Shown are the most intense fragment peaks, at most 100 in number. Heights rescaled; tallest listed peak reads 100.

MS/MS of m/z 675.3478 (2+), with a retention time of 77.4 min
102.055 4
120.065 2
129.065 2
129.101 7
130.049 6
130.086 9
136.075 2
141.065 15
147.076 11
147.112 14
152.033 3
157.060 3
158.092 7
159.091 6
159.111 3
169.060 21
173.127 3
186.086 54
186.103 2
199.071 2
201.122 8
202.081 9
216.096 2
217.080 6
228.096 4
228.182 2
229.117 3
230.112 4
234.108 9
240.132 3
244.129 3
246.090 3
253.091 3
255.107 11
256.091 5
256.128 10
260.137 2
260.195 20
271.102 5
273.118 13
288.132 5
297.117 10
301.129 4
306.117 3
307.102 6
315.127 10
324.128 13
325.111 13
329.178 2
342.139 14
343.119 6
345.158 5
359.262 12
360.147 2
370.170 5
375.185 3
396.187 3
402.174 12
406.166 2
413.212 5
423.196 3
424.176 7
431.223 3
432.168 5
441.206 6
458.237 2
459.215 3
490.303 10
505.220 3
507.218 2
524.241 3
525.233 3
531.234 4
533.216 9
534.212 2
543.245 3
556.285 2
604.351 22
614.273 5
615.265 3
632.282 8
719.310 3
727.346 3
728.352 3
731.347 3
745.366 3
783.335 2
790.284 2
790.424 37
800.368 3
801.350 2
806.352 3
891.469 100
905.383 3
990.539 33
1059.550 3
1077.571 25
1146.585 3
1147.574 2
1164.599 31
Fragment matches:
  129.101 y1-H2O
  130.086 y1-NH3
  147.112 y1
  158.092 a2
  159.091 Imm-W
  169.060 b2-NH3
  173.127 internal VT-CO
  186.086 b2
  201.122 internal VT
  202.081 internal NS
  246.090 internal NM
  255.107 b3-H2O
  256.091 b3-NH3
  260.137 internal TW-CO
  260.195 y2
  273.118 b3
  288.132 internal TW
  301.129 internal WN
  342.139 b4-H2O
  343.119 b4-NH3
  345.158 internal NMV
  359.262 y3
  360.147 b4
  375.185 internal SSVT
  402.174 internal TWN
  431.223 a5
  432.168 internal WNM
  441.206 b5-H2O
  458.237 internal NMVL
  459.215 b5
  490.303 y4
  531.234 internal WNMV
  533.216 internal TWNM
  604.351 y5
  790.424 y6
  891.469 y7
  990.539 y8
  1059.550 y9-H2O
  1077.571 y9
  1146.585 y10-H2O
  1147.574 y10-NH3
  1164.599 y10
Putative peptide: ANSSVTWNMVLK, very high
Mods: none; Calculated mass: 1348.6809 Da; Matched intensity: 69%; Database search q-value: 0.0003; Protein: WxL domain-containing protein (GXM18_15590, A0ABX6JDN2); Position in protein: 101-112; Observed mass: 1348.681 Da; Order taken from the database: A1-N2

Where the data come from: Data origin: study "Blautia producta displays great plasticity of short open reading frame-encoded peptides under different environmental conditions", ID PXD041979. The sample was taken from Blautia producta ATCC 27340 = DSM 2950. Sample details: strain: DSM 2950; genome: CP039126; material: cells; time: exponential phase; medium: YCFA; extract: low-molecular-weight fraction, basic depletion (ACN/TEAB). Protease used: trypsin. The data were collected using HCD fragmentation.